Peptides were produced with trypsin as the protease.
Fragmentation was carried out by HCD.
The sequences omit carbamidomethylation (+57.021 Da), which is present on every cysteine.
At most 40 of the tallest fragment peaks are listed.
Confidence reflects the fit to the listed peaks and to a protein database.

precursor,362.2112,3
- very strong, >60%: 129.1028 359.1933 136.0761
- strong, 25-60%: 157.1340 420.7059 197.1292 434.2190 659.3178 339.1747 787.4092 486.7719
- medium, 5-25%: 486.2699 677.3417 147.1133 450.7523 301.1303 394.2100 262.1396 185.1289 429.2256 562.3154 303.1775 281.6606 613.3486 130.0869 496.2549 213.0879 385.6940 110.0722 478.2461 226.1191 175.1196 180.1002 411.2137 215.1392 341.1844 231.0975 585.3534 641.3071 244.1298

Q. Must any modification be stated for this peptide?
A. None.

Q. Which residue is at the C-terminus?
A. Lysine (K)

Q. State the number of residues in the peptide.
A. Residues: 9.

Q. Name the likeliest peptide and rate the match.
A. LALKYHPDK
Match confidence: 0.99

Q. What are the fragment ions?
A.
* 147.1133 = y(1)+ +K
* 262.1396 = y(2)+ +D
* 359.1933 = y(3)+ +P
* 180.1002 = y(3)++
* 496.2549 = y(4)+ +H
* 659.3178 = y(5)+ +Y
* 787.4092 = y(6)+ +K
* 394.2100 = y(6)++
* 450.7523 = y(7)++ +L
* 486.2699 = y(8)++ +A
* 185.1289 = b(2)+ +LA
* 129.1028 = y(1)-H2O+
* 130.0869 = y(1)-NH3+
* 244.1298 = y(2)-H2O+
* 341.1844 = y(3)-H2O+
* 478.2461 = y(4)-H2O+
* 641.3071 = y(5)-H2O+
* 385.6940 = y(6)-NH3++
* 157.1340 = a(2)+
* 213.0879 = int. PD
* 301.1303 = int. YH
* 429.2256 = int. KYH
* 110.0722 = imm(H)
* 136.0761 = imm(Y)
* 486.7719 = y(8)++ isotope